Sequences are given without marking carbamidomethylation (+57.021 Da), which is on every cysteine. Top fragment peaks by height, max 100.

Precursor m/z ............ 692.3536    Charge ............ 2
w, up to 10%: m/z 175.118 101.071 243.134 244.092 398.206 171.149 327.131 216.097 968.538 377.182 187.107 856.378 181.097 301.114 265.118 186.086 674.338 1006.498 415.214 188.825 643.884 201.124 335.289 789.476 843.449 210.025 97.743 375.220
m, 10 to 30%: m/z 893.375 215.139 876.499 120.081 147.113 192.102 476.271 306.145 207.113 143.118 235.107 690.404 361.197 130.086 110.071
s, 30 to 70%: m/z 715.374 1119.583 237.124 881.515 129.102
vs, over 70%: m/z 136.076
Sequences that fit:
#1 YTNESVTLTLDK (0.99)
Monoisotopic mass: 1382.6929 Da
Matched intensity: 42%
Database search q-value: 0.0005
Measured neutral mass: 1382.693 Da
Fragment annotation: imm Y = 136.076; y10 = 1119.583; a2 = 237.124; y1-H2O = 129.102; y8 = 876.499; y1 = 147.113; y4 = 476.271; y6 = 690.404; y1-NH3 = 130.086; b2 = 265.118; y7 = 789.476; y3 = 375.220

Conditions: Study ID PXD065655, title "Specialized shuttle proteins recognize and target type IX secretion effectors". Sample: Flavobacterium johnsoniae. Experimental condition: strain: CJ1827 (streptomycin-resistant derivative of ATCC 17061); material: cell lysate; medium: Casitone Yeast Extract (CYE); extract: anti-GFP co-immunoprecipitation after DSSO cross-linking. Proteins were cut into peptides with trypsin. Data were collected on Q Exactive Plus. Note that fragments of known charge are reported as if singly charged.